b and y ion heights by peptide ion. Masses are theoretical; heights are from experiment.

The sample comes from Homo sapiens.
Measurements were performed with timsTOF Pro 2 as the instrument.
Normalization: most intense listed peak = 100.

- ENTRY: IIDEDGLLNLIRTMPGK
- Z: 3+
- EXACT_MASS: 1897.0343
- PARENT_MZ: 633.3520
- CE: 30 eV
1. 227.175 Th / 84 "b2"
2. 301.187 Th / 54 "y3"
3. 342.202 Th / 63 "b3"
4. 515.297 Th / 76 "y9 2+"
5. 533.275 Th / 48 "y5"
6. 571.839 Th / 99 "y10 2+"
7. 586.272 Th / 52 "b5"
8. 628.381 Th / 67 "y11 2+"
9. 656.892 Th / 31 "y12 2+"
10. 714.406 Th / 81 "y13 2+"
11. 778.927 Th / 76 "y14 2+"
12. 802.460 Th / 24 "y7"
13. 836.440 Th / 77 "y15 2+"
14. 876.472 Th / 100 "b16 2+"
15. 892.982 Th / 93 "y16 2+"
16. 915.544 Th / 41 "y8"
17. 983.504 Th / 34 "b9"
18. 1029.587 Th / 34 "y9"
19. 1142.671 Th / 41 "y10"

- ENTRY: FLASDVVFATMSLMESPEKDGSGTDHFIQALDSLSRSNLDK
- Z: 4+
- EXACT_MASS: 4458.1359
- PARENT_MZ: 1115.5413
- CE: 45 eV
1. 261.160 Th / 91 "b2"
2. 332.197 Th / 72 "b3"
3. 534.256 Th / 31 "b5"
4. 633.324 Th / 84 "b6"
5. 922.487 Th / 65 "y16 2+"
6. 950.498 Th / 50 "b9"
7. 1019.548 Th / 100 "y9"
8. 1059.035 Th / 7 "y19 2+"
9. 1131.062 Th / 91 "y21 2+"
10. 1247.659 Th / 42 "y11"
11. 1317.144 Th / 7 "y24 2+"
12. 1365.670 Th / 20 "y25 2+"

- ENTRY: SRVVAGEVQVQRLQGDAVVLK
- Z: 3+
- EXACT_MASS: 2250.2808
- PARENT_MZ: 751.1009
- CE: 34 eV
1. 257.161 Th / 44 "b5 2+"
2. 260.197 Th / 73 "y2"
3. 399.727 Th / 82 "b8 2+"
4. 463.756 Th / 73 "b9 2+"
5. 513.291 Th / 90 "b10 2+"
6. 513.314 Th / 67 "b5"
7. 529.371 Th / 35 "y5"
8. 699.378 Th / 46 "b7"
9. 701.419 Th / 28 "y7"
10. 798.447 Th / 77 "b8"
11. 829.478 Th / 39 "y8"
12. 861.966 Th / 90 "b16 2+"
13. 897.484 Th / 70 "b17 2+"
14. 947.019 Th / 100 "b18 2+"
15. 996.553 Th / 48 "b19 2+"
16. 1004.581 Th / 56 "y19 2+"
17. 1025.574 Th / 49 "b10"
18. 1053.095 Th / 57 "b20 2+"
19. 1226.722 Th / 70 "y11"

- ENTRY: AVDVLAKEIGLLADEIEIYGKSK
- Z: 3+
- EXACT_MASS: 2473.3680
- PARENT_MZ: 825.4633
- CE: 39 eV
1. 286.140 Th / 6 "b3"
2. 385.208 Th / 90 "b4"
3. 419.261 Th / 100 "y4"
4. 469.271 Th / 79 "y8 2+"
5. 498.292 Th / 75 "b5"
6. 533.793 Th / 78 "y9 2+"
7. 555.332 Th / 80 "b11 2+"
8. 569.329 Th / 58 "b6"
9. 582.325 Th / 41 "y5"
10. 591.306 Th / 75 "y10 2+"
11. 611.874 Th / 67 "b12 2+"
12. 626.825 Th / 97 "y11 2+"
13. 647.392 Th / 49 "b13 2+"
14. 683.367 Th / 66 "y12 2+"
15. 695.409 Th / 90 "y6"
16. 697.424 Th / 51 "b7"
17. 704.906 Th / 71 "b14 2+"
18. 768.419 Th / 69 "y14 2+"
19. 769.427 Th / 79 "b15 2+"
20. 824.451 Th / 63 "y7"
21. 824.961 Th / 35 "y15 2+"
22. 826.467 Th / 100 "b8"
23. 889.483 Th / 69 "y16 2+"
24. 890.491 Th / 100 "b17 2+"
25. 937.535 Th / 60 "y8"
26. 939.551 Th / 51 "b9"
27. 953.530 Th / 48 "y17 2+"
28. 989.049 Th / 100 "y18 2+"
29. 996.572 Th / 38 "b10"
30. 1045.591 Th / 51 "y19 2+"
31. 1066.578 Th / 59 "y9"
32. 1095.125 Th / 97 "y20 2+"
33. 1109.656 Th / 51 "b11"
34. 1152.639 Th / 71 "y21 2+"
35. 1181.605 Th / 75 "y10"
36. 1222.741 Th / 55 "b12"
37. 1252.642 Th / 66 "y11"
38. 1293.778 Th / 19 "b13"
39. 1365.726 Th / 74 "y12"
40. 1478.810 Th / 47 "y13"